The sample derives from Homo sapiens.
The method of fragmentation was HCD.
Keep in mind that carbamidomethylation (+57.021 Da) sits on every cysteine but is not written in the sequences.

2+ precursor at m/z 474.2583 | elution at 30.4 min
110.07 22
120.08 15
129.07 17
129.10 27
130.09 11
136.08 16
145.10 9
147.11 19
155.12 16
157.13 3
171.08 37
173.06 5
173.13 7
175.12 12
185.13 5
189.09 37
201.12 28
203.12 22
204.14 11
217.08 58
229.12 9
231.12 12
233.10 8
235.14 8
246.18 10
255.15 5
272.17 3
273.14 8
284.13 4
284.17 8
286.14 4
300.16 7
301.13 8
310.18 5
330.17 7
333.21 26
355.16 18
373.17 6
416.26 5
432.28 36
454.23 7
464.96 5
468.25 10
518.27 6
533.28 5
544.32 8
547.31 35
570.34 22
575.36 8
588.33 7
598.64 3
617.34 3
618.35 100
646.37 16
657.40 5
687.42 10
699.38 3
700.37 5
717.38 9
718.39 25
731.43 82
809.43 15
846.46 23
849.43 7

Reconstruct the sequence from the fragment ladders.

Neutral mass 946.502 Da (precursor m/z 474.2583, 2+).

y series, reading in from the C-terminus, initial value water plus a proton (19.018):
y1 147.11: +128.09 = K
y2 246.18: +99.07 = V
y3 333.21: +87.03 = S
y4 432.28: +99.07 = V
y5 547.31: +115.03 = D
y6 618.35: +71.04 = A
y7 731.43: +113.08 = L/I
y8 846.46: +115.03 = D
What is left from the last y ion to MH+: 101.05 = T

In the b series, reading runs from the N-terminus and begins at a proton (1.007):
b2 217.08: +216.07 = possibly D + T, or E + S
b3 330.17: +113.09 = L/I

The matching sequence is TDIADVSVK, which has a calculated mass of 946.497 Da. Note that the steps do not separate L from I.

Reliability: confident, 99%
Peak annotations: 129.10 = y1-18, 130.09 = y1-17, 147.11 = y1, 157.13 = int(IA-28), 185.13 = int(IA), 189.09 = a2, 201.12 = int(DI-28), 217.08 = b2, 229.12 = int(DI), 246.18 = y2, 286.14 = int(ADV), 300.16 = int(DIA), 330.17 = b3, 333.21 = y3, 373.17 = int(ADVS), 432.28 = y4, 547.31 = y5, 618.35 = y6, 731.43 = y7, 846.46 = y8